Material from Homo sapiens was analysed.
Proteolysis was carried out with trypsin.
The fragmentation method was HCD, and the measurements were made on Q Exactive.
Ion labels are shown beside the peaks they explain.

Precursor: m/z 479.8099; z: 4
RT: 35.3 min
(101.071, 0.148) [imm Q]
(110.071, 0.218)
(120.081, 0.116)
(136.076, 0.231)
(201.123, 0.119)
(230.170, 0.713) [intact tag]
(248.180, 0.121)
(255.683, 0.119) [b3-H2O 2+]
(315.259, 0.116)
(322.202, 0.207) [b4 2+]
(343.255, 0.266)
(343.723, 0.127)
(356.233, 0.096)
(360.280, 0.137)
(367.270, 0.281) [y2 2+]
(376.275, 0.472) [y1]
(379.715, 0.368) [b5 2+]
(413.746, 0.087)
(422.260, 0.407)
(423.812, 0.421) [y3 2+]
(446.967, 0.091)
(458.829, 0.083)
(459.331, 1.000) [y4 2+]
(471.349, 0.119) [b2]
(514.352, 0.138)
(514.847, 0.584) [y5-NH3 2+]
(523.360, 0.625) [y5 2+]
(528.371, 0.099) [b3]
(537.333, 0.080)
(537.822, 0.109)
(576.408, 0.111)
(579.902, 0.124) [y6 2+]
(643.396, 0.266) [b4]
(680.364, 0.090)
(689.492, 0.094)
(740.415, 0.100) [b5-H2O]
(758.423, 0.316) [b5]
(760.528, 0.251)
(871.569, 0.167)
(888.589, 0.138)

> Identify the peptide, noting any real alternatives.
LK[TMT6plex]GDDLQAIK[TMT6plex]K[TMT6plex] 99%